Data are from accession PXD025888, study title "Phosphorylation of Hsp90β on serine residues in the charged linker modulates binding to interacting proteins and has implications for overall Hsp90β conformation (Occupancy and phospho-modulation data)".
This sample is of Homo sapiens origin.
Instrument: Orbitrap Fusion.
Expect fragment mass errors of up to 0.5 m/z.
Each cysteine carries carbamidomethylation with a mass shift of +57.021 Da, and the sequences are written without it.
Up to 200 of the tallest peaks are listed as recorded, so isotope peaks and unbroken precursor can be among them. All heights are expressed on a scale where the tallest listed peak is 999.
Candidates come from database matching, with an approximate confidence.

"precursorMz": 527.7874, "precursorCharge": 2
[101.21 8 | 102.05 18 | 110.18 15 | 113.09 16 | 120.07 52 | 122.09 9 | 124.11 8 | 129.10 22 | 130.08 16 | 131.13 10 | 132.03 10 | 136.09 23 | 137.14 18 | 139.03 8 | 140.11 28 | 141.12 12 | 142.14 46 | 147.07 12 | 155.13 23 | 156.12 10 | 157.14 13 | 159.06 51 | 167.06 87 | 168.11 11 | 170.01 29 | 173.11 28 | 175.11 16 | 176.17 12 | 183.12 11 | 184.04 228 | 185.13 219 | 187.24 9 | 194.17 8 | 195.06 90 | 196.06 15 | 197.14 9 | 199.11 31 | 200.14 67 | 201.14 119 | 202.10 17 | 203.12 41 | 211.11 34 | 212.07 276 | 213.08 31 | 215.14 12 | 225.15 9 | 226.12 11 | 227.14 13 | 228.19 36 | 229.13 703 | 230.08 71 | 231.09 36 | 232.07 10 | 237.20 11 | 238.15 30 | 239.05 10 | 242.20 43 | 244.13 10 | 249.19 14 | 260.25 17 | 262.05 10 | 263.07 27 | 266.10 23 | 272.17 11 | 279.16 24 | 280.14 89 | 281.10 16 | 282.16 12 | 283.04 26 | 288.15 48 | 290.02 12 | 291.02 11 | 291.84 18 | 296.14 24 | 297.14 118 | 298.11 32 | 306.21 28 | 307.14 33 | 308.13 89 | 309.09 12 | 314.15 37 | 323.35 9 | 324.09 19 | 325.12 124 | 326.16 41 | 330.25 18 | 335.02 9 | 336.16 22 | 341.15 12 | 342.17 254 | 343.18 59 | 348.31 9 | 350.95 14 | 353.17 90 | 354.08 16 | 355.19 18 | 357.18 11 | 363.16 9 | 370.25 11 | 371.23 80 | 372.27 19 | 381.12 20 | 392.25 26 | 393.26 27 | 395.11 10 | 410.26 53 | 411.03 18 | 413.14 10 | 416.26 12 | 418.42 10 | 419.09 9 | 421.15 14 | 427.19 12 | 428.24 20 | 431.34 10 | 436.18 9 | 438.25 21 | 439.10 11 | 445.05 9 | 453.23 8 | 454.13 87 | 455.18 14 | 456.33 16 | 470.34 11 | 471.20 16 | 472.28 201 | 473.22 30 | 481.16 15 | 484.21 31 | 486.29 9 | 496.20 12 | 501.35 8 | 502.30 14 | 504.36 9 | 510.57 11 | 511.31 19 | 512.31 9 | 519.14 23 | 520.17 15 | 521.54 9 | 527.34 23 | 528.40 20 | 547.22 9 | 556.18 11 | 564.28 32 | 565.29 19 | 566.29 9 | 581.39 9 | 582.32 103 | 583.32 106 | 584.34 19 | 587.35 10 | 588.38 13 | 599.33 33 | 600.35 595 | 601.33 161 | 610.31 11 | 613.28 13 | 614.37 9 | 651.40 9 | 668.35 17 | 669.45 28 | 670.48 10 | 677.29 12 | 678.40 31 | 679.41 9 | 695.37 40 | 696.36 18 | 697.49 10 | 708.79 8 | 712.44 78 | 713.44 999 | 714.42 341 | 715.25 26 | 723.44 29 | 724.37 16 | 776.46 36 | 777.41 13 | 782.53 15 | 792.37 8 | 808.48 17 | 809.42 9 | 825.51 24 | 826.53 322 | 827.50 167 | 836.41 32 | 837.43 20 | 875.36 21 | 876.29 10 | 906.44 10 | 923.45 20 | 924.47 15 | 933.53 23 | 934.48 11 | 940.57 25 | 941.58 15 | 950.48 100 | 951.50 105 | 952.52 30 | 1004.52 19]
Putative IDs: {"NNIIQTWR[Label:13C(6)15N(4)]": 0.99}
Monoisotopic mass: 1053.5595 Da
Share of listed intensity explained: 57%
Neutral mass: 1053.560 Da
Order not shown by the fragments: none
Fragment matches: [(159.06, "imm W"), (167.06, "y1-H2O"), (185.13, "y1"), (201.14, "a2"), (211.11, "b2-H2O"), (212.07, "b2-NH3"), (229.13, "b2"), (314.15, "a3"), (325.12, "b3-NH3"), (342.17, "b3"), (353.17, "y2-H2O"), (354.08, "y2-H2O 13C"), (371.23, "y2"), (372.27, "y2 13C"), (438.25, "b4-NH3"), (472.28, "y3"), (473.22, "y3 13C"), (582.32, "y4-H2O"), (583.32, "b5"), (584.34, "b5 13C"), (600.35, "y4"), (601.33, "y4 13C"), (695.37, "y5-H2O"), (696.36, "y5-H2O 13C"), (713.44, "y5"), (714.42, "y5 13C"), (826.53, "y6"), (827.50, "y6 13C"), (940.57, "y7"), (941.58, "y7 13C")]